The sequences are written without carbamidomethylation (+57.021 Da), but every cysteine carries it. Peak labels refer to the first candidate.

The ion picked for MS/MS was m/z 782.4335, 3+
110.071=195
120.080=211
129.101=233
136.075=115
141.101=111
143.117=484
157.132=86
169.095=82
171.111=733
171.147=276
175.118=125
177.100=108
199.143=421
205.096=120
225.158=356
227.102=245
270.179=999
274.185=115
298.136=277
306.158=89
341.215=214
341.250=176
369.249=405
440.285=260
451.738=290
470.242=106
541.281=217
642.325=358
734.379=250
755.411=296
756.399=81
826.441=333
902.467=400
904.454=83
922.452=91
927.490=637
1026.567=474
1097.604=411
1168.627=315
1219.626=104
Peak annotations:
* 175.118 = y1
* 470.242 = y4
* 541.281 = y5
* 642.325 = y6
* 755.411 = y7
* 826.441 = y8
* 927.490 = y9
* 1026.567 = y10
* 1097.604 = y11
* 1168.627 = y12
* 171.111 = b2
* 270.179 = b3
* 369.249 = b4
* 143.117 = a2
* 341.250 = a4
* 171.147 = int. VV-CO
* 199.143 = int. VV
* 227.102 = int. PE
* 298.136 = int. PEA
* 110.071 = H immonium
Peptide call: AVVVVALNGGPEAAAVTALTAAHSR (confidence 99%)
Elemental formula: C102H173N31O32
Monoisotopic mass: 2344.2863 Da
Precursor error: -3.2 ppm
Bonds covered: 13 of 24
Protein: Uncharacterized protein (SCO5813, O69990)
Precursor neutral mass: 2344.279 Da
Residues whose order the peaks leave open: A1-V2, V5-A13, A22-S24

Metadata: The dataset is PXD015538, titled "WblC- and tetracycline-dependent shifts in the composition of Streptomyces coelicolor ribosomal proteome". Sample from Streptomyces coelicolor A3(2). The study tests whether the antibiotic-responsive transcription factor WblC (WhiB7) changes the protein composition of ribosomes during tetracycline stress in Streptomyces coelicolor. 70S ribosome fractions from untreated wild type, tetracycline-treated wild type and tetracycline-treated ΔwblC cells were compared by label-free quantitative proteomics. Digestion enzyme: trypsin. Mass spectrometer Q Exactive, fragmentation HCD.